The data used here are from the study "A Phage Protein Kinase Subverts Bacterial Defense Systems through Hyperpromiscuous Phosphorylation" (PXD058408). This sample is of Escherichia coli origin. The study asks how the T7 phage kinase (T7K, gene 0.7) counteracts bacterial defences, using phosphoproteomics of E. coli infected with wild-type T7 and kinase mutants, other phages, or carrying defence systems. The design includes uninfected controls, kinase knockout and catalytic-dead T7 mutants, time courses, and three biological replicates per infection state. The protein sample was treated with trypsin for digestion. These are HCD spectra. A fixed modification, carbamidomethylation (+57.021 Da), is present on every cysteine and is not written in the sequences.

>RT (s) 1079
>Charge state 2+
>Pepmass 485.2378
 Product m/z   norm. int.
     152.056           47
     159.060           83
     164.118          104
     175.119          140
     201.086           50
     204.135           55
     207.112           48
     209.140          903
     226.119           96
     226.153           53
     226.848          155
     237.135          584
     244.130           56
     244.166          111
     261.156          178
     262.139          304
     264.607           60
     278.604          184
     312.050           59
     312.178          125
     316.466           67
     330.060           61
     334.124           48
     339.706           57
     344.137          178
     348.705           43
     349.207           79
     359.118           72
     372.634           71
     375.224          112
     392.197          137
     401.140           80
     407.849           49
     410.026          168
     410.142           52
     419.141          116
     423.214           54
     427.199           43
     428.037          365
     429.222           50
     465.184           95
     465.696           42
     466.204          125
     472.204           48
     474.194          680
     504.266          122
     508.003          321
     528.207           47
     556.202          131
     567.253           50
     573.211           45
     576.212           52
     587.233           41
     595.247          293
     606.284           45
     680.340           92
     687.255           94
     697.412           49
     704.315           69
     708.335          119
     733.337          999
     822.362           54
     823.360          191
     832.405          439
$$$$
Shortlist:
* HVGGDELDK - secure
Elemental formula: C40H64N12O16
Cleavages seen: 6 of 8
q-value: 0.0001
Protein: Phosphate-specific transport system accessory protein PhoU (phoU, P0A9K7)
Taxon: Escherichia coli
Neutral mass: 968.461 Da
Explained peaks: {"262.139": "y2", "375.224": "y3", "504.266": "y4", "733.337": "y7", "832.405": "y8", "237.135": "b2", "466.204": "b5", "595.247": "b6", "708.335": "b7", "823.360": "b8", "244.130": "y2-H2O", "209.140": "a2", "567.253": "a6", "680.340": "a7", "359.118": "GGDE internal"}